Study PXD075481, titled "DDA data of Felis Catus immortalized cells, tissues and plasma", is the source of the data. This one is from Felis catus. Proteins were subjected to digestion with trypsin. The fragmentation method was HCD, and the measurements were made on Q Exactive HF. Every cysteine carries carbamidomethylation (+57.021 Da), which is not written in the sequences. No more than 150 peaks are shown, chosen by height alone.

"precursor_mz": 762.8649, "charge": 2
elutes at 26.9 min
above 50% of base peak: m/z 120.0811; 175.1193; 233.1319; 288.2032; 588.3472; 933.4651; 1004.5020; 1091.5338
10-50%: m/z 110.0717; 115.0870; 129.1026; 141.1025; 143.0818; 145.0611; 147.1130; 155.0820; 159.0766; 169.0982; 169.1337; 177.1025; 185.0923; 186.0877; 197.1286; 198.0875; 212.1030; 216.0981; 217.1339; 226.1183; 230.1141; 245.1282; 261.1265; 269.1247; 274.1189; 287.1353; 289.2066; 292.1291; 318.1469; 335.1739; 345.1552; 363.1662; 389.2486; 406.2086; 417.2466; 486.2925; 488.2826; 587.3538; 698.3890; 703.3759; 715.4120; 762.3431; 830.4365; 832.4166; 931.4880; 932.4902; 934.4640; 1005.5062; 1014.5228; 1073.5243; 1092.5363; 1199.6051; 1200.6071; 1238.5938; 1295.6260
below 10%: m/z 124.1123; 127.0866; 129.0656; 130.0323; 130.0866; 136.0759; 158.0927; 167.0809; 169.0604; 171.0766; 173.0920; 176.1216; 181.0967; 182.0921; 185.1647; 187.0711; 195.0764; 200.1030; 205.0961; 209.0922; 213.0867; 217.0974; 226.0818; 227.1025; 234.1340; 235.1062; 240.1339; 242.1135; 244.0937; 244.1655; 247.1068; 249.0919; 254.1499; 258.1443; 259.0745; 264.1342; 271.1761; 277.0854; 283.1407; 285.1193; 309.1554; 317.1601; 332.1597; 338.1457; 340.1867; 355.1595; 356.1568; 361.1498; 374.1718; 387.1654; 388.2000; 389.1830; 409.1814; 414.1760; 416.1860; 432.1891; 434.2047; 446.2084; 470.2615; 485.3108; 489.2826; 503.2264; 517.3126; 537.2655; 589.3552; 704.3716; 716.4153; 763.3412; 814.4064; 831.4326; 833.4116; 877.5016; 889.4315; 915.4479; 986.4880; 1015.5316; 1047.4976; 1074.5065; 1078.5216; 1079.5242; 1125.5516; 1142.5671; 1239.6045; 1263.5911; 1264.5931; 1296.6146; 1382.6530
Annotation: y1+ at 175.1193, y2+ at 288.2032, y3+ at 389.2486, y4+ at 517.3126, y5+ at 588.3472, y6+ at 703.3759, y7+ at 832.4166, y8+ at 933.4651, y9+ at 1004.5020, y10+ at 1091.5338, y11+ at 1238.5938, y12+ at 1295.6260, y13+ at 1382.6530, b2+ at 143.0818, b3+ at 230.1141, b4+ at 287.1353, b5+ at 434.2047, y1-NH3+ at 158.0927, y2-NH3+ at 271.1761, y7-H2O+ at 814.4064, y8-H2O+ at 915.4479, y9-H2O+ at 986.4880, y10-H2O+ at 1073.5243, y10-NH3+ at 1074.5065, y10-H2O++ at 537.2655, b3-H2O+ at 212.1030, b4-H2O+ at 269.1247, b6-H2O+ at 503.2264, a2+ at 115.0870, a5+ at 406.2086, SG internal at 145.0611, AT-H2O internal at 155.0820, AS internal at 159.0766, AT internal at 173.0920, GF-CO internal at 177.1025, DA internal at 187.0711, ASG-H2O internal at 198.0875, AQ internal at 200.1030, GF internal at 205.0961, ASG internal at 216.0981, FS-H2O internal at 217.0974, FS internal at 235.1062, SGF-H2O internal at 274.1189, SGF internal at 292.1291, ASGF internal at 363.1662, imm(F) at 120.0811, y1+ M+1 at 176.1216, y2+ M+1 at 289.2066, y5+ M+1 at 589.3552, y8+ M+1 at 934.4640, y9+ M+1 at 1005.5062, y10+ M+1 at 1092.5363, y11+ M+1 at 1239.6045
Potential peptides:
* AASGFSATEDAQTLR (confidence 0.99)
Mods: none
Elemental formula: C63H101N19O25
Mass error: -4.2 ppm
Share of listed intensity explained: 51%
Bonds covered: 13 of 14
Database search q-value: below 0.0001
Protein match: Annexin (ANXA5, A0ABI7ZFW7)
Position in protein: 31-45
Order not fixed by the main ion series: none